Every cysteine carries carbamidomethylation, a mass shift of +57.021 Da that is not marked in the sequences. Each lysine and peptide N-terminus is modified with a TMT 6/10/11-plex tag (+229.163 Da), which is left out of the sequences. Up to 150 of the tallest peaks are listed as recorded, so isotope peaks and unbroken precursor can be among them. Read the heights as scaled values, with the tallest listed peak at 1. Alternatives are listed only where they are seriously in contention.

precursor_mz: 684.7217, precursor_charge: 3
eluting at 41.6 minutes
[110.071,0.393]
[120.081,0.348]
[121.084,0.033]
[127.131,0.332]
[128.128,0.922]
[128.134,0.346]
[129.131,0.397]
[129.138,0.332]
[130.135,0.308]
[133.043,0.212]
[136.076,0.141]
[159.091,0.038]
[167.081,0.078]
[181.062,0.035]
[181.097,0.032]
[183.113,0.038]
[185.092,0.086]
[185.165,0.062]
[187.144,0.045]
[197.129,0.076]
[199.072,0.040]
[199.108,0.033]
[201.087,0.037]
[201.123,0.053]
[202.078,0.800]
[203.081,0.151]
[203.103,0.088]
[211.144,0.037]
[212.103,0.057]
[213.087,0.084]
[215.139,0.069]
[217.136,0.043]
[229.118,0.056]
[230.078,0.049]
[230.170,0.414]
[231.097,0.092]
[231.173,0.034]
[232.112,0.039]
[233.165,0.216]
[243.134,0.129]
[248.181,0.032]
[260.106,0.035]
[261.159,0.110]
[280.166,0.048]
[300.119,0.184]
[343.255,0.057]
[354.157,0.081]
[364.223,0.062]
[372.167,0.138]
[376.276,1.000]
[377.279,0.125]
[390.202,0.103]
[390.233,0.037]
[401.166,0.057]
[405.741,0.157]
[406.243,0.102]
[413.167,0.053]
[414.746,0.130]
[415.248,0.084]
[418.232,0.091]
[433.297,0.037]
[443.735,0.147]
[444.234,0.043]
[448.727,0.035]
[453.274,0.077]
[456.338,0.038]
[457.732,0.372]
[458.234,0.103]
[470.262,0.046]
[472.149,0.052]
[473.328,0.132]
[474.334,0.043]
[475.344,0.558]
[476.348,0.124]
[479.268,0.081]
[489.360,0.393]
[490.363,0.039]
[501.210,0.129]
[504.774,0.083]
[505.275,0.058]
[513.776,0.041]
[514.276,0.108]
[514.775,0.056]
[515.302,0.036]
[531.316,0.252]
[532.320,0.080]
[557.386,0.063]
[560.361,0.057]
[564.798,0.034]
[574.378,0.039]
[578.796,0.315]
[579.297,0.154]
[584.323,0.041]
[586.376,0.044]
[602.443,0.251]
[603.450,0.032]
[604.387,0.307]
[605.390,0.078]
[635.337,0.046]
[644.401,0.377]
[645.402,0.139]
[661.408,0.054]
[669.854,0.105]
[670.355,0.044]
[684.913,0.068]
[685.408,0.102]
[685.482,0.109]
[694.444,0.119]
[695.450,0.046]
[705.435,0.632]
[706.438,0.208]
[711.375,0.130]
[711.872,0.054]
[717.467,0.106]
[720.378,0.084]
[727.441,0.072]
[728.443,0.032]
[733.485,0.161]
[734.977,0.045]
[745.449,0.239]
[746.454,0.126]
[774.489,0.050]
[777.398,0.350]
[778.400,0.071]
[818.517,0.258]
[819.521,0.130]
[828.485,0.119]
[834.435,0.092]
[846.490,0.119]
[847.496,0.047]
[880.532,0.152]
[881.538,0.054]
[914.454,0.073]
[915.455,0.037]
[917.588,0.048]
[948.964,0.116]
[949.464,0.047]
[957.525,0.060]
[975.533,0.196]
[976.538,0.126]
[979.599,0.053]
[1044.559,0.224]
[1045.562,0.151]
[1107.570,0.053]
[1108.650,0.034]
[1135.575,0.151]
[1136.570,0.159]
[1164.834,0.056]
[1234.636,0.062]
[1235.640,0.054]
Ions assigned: y_1 376.276, y_2 475.344, y_3 604.387, y_4 705.435, y_5 818.517, y_6 917.588, b_2 418.232, b_3 531.316, b_4 644.401, b_5 745.449, b_6 846.490, b_7 975.533, b_8 1135.575, b_9 1234.636, y_3-H2O 586.376, b_5-H2O 727.441, b_6-H2O 828.485, b_7-H2O 957.525, a_2 390.233, a_8 1107.570, C(cam) immonium 133.043, cleaved tag 230.170, tag reporter 127.131, tag reporter 128.128, tag reporter 128.134, tag reporter 129.131, tag reporter 129.138, tag reporter 130.135, cleaved tag M+1 231.173, y_1 M+1 377.279, y_2 M+1 476.348, b_3 M+1 532.320, y_3 M+1 605.390, b_4 M+1 645.402, y_4 M+1 706.438, b_5-H2O M+1 728.443, b_5 M+1 746.454, y_5 M+1 819.521, b_6 M+1 847.496, b_7 M+1 976.538, b_8 M+1 1136.570, b_9 M+1 1235.640
Candidates:
* GMLLTTECVITEVK - very high, 99%
Mods: only the fixed ones | Formula: C84[13C]8H160N18[15N]2O27S2 | Calculated monoisotopic mass: 2051.1412 Da | Matched intensity: 46% | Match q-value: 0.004 | Measured neutral mass: 2051.143 Da | Peptide ends: one end was not made by the enzyme | Order not shown by the fragments: G1-M2

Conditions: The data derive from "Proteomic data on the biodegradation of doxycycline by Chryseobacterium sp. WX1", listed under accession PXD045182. Source organism: Chryseobacterium sp. P567. The protein sample was treated with trypsin for digestion. The instrument was Orbitrap Exploris 480, and the fragmentation method was HCD.